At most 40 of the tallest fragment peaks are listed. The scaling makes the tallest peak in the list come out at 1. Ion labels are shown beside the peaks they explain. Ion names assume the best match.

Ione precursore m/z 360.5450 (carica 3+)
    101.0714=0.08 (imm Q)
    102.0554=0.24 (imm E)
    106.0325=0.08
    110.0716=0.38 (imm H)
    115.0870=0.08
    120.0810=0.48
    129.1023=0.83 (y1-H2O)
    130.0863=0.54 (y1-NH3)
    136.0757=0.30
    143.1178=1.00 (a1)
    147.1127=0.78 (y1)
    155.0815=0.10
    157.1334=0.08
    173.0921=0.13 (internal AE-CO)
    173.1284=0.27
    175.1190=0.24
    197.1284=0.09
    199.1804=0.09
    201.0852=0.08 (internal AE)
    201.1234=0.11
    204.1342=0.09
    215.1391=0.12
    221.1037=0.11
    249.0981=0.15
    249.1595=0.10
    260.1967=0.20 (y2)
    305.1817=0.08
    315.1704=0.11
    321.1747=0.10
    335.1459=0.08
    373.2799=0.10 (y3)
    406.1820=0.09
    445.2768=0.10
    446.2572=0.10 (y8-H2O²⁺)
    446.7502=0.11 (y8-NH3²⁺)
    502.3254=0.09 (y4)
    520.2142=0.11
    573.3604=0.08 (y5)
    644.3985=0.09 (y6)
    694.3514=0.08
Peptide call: [+57.0215]-LQHAAELIK
ID confidence: 45%
Alternatives: LQH[+57.0215]AAELIK [25%]
Same sequence; the site is what is uncertain.
Measured neutral mass: 1078.613 Da

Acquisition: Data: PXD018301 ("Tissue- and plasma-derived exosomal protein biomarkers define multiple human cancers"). The study's record names Homo sapiens and Mus musculus. enzyme=trypsin. Tandem mass spectra were obtained by HCD.